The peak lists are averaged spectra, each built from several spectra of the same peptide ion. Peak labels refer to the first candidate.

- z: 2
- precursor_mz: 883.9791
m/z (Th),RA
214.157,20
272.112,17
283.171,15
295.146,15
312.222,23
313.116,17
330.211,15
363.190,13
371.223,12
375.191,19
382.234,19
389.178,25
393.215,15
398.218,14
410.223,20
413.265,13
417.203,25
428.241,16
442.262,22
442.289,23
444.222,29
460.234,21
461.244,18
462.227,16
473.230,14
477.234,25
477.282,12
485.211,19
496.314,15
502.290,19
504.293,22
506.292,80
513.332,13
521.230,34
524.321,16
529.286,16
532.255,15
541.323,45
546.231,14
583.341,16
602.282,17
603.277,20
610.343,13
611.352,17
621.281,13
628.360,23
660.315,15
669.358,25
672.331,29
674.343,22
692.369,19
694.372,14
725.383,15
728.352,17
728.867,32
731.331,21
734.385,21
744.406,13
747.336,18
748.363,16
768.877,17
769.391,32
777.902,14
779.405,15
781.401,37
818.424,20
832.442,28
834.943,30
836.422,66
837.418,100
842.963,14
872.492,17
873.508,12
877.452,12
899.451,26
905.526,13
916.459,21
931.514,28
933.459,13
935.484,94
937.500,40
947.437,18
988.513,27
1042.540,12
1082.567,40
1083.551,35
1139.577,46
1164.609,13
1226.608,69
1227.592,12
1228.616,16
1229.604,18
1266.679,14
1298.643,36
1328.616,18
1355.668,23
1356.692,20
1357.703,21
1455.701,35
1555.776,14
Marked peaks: 393.22 = y3 +VM[Oxidation]K, 506.29 = y4 +L, 692.37 = y5 +W, 779.41 = y6 +S, 836.42 = y7 +G, 935.48 = y8 +V, 1082.57 = y9 +F, 1139.58 = y10 +G, 1226.61 = y11 +S, 1455.70 = y14 +TGA, 728.35 = y14^2, 777.90 = y15^2 +V, 312.22 = b3 +VLV, 413.27 = b4 +T, 541.32 = b6 +GA, 628.36 = b7 +S, 832.44 = b9 +GF, 931.51 = b10 +V, 988.51 = b11 +G, 442.29 = y4-64, 818.42 = y7-18, 768.88 = y15-18^2, 769.39 = y15-17^2, 610.34 = b7-18, 1356.69 = b14-18, 513.33 = a6, 371.22 = internal-LVTG, 444.22 = internal-GSWL, 1227.59 = y11 13C, 1357.70 = b14-18 13C
Possible identities:
* VLVTGASGFVGSWLVM[Oxidation]K (prob. 0.99)
PTMs: oxidation on M16 | Formula: C82H131N19O22S | Calculated monoisotopic mass: 1765.9437 Da | Explained intensity: 39% | Cleavages seen: 12 of 16 | Protein: Dihydroflavonol 4-reductase (A1, P51108) | Residues the ladder does not order: V1-L2, G5-A6, V15-K17

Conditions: This one is from Zea mays. Ion dissociation was performed by CID.